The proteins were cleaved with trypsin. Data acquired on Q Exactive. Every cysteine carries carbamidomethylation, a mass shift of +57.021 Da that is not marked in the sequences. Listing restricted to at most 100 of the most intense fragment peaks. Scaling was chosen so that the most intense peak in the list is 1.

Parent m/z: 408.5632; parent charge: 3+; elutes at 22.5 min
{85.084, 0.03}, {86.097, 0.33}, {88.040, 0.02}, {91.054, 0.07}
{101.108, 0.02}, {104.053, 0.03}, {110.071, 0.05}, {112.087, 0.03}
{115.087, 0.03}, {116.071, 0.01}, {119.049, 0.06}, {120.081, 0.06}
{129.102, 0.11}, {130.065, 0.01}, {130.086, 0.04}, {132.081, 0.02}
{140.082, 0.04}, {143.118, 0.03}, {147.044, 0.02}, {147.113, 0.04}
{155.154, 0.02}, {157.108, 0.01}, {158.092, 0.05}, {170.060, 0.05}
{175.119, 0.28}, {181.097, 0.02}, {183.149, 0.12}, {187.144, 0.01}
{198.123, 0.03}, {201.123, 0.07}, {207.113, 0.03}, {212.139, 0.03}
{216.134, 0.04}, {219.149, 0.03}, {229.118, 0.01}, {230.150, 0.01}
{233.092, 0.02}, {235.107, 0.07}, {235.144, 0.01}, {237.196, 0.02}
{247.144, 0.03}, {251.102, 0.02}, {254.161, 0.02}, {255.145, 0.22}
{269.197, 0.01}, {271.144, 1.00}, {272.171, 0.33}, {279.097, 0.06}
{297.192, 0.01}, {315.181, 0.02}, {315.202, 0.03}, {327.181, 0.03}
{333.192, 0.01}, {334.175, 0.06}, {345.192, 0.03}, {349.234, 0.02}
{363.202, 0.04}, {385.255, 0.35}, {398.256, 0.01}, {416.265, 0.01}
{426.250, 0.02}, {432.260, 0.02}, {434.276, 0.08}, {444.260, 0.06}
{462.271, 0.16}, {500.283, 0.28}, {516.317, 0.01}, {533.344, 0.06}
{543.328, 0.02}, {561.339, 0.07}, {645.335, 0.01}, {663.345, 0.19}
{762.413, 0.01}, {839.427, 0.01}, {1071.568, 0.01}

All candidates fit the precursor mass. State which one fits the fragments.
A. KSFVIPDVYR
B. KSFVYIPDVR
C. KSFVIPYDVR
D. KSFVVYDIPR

D, peptide KSFVVYDIPR. Matched b and y ion counts: 5 for A, 5 for B, 5 for C and 11 for D.

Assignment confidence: 0.99
Peak labels: {"Imm-L/I": 86.097, "Imm-D": 88.040, "a1": 101.108, "Imm-R-NH3": 112.087, "Imm-F": 120.081, "y1-H2O": 157.108, "y1-NH3": 158.092, "y1": 175.119, "b2-H2O": 198.123, "int. DI-CO": 201.123, "int. SF-CO": 207.113, "b2": 216.134, "int. FV-CO": 219.149, "int. DI": 229.118, "int. SF": 235.107, "int. FV": 247.144, "int. YD-CO": 251.102, "y2-H2O": 254.161, "y2-NH3": 255.145, "y2": 272.171, "int. YD": 279.097, "int. SFV": 334.175, "b3-H2O": 345.192, "b3": 363.202, "y3": 385.255, "a4": 434.276, "b4-H2O": 444.260, "b4": 462.271, "y4": 500.283, "a5": 533.344, "b5-H2O": 543.328, "b5": 561.339, "y5-H2O": 645.335, "y5": 663.345, "y6": 762.413, "b7": 839.427}